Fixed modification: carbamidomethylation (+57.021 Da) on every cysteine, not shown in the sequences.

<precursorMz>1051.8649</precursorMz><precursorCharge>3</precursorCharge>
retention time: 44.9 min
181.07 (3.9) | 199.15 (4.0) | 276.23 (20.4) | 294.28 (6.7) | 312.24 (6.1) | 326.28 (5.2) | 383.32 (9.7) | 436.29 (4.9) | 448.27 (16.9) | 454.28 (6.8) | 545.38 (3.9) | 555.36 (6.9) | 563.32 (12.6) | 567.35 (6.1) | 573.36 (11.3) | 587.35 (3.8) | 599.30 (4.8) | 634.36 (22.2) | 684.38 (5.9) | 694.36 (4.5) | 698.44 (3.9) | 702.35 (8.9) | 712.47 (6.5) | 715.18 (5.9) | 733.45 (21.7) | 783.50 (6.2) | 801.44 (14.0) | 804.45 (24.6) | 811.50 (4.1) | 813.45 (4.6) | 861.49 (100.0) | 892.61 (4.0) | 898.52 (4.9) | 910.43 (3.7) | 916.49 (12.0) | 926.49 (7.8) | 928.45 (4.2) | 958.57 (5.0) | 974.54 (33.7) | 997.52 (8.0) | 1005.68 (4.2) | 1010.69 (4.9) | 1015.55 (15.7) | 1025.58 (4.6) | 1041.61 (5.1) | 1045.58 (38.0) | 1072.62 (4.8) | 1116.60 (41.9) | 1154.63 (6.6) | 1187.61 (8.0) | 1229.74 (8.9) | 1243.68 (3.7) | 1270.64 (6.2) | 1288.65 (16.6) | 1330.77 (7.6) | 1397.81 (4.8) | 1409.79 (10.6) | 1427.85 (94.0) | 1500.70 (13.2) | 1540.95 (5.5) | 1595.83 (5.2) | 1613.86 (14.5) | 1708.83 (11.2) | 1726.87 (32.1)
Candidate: SELSGVEVDVGDTPDLLPTIAALGAVADGDTR, 99%
Molecular formula: C134H221N35O52 | Calculated mass: 3152.5725 Da | Precursor error: +0.1 ppm | Explained intensity: 84% | Backbone bonds with an ion: 23 of 31 | Residues the ladder does not order: S1-V6, P14-D15, G29-D30, T31-R32
Matched peaks:
ion	m/z
b2-H2O	199.15
y2	276.23
b3-H2O	312.24
y4	448.27
b6-H2O	555.36
y5	563.32
b6	573.36
y6	634.36
b7-H2O	684.38
b7	702.35
y7	733.45
b8-H2O	783.50
b8	801.44
y8	804.45
y9	861.49
b9-H2O	898.52
b9	916.49
y10	974.54
b10-H2O	997.52
b20-H2O^2+	1010.69
b10	1015.55
y21^2+	1041.61
y11	1045.58
b11	1072.62
y12	1116.60
b12	1187.61
y13	1229.74
b13-H2O	1270.64
b13	1288.65
y14	1330.77
y15-H2O	1409.79
y15	1427.85
b15	1500.70
y16	1540.95
b16-H2O	1595.83
b16	1613.86
b17-H2O	1708.83
b17	1726.87

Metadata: The digest was prepared with trypsin. Spectra from Orbitrap Fusion Lumos. Fragments were measured at unit resolution, so match them within 0.5 m/z.